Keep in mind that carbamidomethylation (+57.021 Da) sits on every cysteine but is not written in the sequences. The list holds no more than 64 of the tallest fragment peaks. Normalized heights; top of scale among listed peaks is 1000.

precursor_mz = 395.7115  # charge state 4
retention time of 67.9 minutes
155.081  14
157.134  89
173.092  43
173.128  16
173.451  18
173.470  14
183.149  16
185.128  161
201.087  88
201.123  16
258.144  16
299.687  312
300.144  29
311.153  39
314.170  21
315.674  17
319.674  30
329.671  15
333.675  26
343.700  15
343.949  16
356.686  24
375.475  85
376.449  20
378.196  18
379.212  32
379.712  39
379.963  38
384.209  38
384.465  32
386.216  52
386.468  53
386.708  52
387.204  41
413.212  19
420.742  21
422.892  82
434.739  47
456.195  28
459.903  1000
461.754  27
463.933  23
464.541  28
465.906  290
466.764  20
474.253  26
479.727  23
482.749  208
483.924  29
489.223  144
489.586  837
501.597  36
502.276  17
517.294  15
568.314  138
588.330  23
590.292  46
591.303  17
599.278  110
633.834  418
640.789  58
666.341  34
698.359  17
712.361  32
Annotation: 157.134 = a2, 173.092 = int(AE-CO), 185.128 = b2, 201.087 = int(AE), 258.144 = y2-H2O, 300.144 = y5(2+), 314.170 = b3, 329.671 = b6(2+), 356.686 = y6(2+), 378.196 = b7(2+), 379.212 = y10(3+), 413.212 = y3, 422.892 = y11(3+), 434.739 = b8(2+), 461.754 = y8(2+), 465.906 = y12(3+), 489.586 = y13(3+), 568.314 = y10(2+), 599.278 = y5, 633.834 = y11(2+), 698.359 = y12(2+), 712.361 = y6
Leading candidate: IAEMGRPILGEHT[Formyl]K, probability 90%
Mods: formylation on T13
Molecular formula: C68H114N20O21S
Calculated mass: 1578.8188 Da
Precursor mass error: -1.2 ppm
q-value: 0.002
Residues whose order the peaks leave open: G5-R6, G10-E11, H12-K14

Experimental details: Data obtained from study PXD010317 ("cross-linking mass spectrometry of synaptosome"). Sampled organism(s): Mus musculus. The sample: run type: fraction series; strain: C57BL/6; material: hippocampus; extract: synaptosome fraction; treatment: DSSO cross-linking; fraction: SCX fraction 19. For digestion, trypsin was used. Instrument: LTQ Orbitrap Elite (fragmentation by CID).